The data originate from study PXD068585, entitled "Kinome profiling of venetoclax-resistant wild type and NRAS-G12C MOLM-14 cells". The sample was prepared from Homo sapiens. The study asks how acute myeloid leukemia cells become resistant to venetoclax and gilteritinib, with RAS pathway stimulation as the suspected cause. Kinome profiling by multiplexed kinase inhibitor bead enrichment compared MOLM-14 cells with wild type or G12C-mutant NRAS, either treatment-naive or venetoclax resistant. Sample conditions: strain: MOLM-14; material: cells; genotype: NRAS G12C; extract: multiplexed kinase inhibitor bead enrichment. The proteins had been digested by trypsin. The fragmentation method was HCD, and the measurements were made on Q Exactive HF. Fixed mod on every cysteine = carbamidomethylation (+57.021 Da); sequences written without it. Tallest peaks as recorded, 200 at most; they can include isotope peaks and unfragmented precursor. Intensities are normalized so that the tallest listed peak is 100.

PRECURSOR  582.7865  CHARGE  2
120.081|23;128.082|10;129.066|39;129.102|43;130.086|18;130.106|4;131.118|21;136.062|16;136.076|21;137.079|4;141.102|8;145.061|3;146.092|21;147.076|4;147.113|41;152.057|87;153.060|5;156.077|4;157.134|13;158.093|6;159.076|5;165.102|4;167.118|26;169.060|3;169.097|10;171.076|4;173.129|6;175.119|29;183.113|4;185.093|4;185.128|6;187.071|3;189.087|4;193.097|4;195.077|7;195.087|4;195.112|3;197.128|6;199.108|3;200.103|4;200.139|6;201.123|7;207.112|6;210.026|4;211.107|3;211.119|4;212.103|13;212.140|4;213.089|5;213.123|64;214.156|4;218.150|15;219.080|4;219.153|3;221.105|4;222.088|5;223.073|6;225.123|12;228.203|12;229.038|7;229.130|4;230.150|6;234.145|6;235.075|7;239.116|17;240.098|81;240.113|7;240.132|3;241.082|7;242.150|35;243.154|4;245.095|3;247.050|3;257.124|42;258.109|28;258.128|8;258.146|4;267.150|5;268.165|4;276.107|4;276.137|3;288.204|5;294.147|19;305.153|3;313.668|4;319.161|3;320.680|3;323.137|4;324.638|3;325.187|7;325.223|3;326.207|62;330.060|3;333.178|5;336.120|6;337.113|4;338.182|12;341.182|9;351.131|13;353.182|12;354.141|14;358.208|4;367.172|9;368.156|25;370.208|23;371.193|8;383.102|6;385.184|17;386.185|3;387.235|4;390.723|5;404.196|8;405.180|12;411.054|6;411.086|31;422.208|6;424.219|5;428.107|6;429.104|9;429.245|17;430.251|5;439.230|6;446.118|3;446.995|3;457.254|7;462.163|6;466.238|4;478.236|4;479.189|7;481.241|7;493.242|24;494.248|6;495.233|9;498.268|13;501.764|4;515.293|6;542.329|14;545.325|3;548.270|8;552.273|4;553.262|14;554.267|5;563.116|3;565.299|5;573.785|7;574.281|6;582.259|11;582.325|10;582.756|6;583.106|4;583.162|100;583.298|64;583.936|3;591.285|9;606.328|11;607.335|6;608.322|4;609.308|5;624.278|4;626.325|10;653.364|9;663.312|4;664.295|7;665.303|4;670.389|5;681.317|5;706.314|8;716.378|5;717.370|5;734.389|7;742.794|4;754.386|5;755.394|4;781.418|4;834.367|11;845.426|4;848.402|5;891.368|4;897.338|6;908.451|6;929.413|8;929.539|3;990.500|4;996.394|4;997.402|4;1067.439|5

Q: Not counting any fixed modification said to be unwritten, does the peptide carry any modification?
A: No modifications to list.

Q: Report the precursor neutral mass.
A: 1163.558 Da, obtained as 2 × (m/z − 1.00728).

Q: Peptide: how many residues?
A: It has 10 residues.

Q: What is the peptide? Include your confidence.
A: QQNLQGYDAK
Estimated confidence: 98%

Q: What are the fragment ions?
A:
147.113 → y1+
218.150 → y2+
333.178 → y3+
553.262 → y5+
681.317 → y6+
908.451 → y8+
257.124 → b2+
129.102 → y1-H2O+
130.086 → y1-NH3+
200.139 → y2-H2O+
201.123 → y2-NH3+
663.312 → y6-H2O+
664.295 → y6-NH3+
239.116 → b2-H2O+
240.098 → b2-NH3+
354.141 → b3-NH3+
466.238 → b4-H2O+
929.413 → b8-H2O+
229.130 → a2+
573.785 → parent-H2O++
336.120 → internal GYD
136.076 → imm(Y)
130.106 → y1-H2O+ M+1
137.079 → imm(Y) M+1
219.153 → y2+ M+1
258.128 → b2+ M+1
554.267 → y5+ M+1
665.303 → y6-NH3+ M+1

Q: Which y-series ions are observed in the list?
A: y1, y2, y3, y5, y6 and y8.

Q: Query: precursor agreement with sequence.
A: Theoretical m/z 582.7858; mass error +1.2 ppm.

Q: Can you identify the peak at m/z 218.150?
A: The ion y2+ accounts for m/z 218.150: the last 2 residues (AK), charge 1+.

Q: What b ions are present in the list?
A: b2.